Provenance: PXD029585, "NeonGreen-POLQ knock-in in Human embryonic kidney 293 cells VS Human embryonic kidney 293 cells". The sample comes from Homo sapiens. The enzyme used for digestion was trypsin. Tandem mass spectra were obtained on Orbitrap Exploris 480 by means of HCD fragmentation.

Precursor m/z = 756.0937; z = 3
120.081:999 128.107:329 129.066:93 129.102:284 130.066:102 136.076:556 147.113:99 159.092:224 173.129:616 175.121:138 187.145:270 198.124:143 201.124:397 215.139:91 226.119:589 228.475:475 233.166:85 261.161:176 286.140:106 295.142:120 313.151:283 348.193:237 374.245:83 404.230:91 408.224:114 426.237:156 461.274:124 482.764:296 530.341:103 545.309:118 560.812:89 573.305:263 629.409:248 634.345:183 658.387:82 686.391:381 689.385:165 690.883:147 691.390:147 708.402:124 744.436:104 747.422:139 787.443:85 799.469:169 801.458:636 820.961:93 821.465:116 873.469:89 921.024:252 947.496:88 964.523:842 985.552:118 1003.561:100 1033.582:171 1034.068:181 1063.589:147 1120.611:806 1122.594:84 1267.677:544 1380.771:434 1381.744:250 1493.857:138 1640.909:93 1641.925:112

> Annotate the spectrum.
147.113 is y1 | 530.341 is y4 | 629.409 is y5 | 744.436 is y6 | 801.458 is y7 | 964.523 is y8 | 482.764 is y8++ | 1063.589 is y9 | 1120.611 is y10 | 560.812 is y10++ | 1267.677 is y11 | 634.345 is y11++ | 1380.771 is y12 | 690.883 is y12++ | 1493.857 is y13 | 747.422 is y13++ | 1640.909 is y14 | 820.961 is y14++ | 921.024 is y16++ | 1033.582 is y18++ | 689.385 is y18+++ | 201.124 is b2 | 426.237 is b4 | 129.102 is y1-H2O | 947.496 is y8-NH3 | 408.224 is b4-H2O | 173.129 is a2 | 198.124 is internal PQ-CO | 226.119 is internal PQ | 233.166 is internal LF-CO | 261.161 is internal LF | 295.142 is internal PQS-H2O | 313.151 is internal PQS | 348.193 is internal SLF | 374.245 is internal LFI | 461.274 is internal SLFI | 573.305 is internal PQSLF | 686.391 is internal PQSLFI | 120.081 is immonium F | 136.076 is immonium Y | 691.390 is y12++ isotope | 821.465 is y14++ isotope | 1641.925 is y14 isotope

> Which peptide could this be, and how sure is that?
{"VTPQSLFILFGVYGDVQRVK": "99%"}